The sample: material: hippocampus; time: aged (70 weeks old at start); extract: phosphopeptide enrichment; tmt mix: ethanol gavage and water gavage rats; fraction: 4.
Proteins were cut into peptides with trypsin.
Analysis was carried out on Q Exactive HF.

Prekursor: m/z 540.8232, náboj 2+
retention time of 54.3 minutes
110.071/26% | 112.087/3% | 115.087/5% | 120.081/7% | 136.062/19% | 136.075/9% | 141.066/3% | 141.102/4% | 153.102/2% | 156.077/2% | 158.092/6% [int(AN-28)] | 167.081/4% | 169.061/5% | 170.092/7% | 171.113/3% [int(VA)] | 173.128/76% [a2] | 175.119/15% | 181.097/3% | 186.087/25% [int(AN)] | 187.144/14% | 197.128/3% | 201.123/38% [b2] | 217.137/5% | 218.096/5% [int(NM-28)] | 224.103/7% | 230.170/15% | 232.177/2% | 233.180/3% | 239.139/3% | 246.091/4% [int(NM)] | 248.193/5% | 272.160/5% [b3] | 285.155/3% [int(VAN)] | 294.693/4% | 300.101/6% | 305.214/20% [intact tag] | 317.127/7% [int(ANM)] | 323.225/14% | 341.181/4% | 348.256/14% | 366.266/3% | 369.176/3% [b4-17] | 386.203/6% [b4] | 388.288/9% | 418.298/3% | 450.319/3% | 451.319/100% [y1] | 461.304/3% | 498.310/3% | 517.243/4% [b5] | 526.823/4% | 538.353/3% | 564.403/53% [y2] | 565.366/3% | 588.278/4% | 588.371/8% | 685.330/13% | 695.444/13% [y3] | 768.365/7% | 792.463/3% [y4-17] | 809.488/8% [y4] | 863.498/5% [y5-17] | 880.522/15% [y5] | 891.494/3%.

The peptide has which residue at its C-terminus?
Lysine, i.e. K.

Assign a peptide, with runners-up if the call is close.
* TVANMIK(tmtpro) | near certain, 98%

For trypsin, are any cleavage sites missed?
It has none.

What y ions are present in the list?
y1, y2, y3, y4 and y5.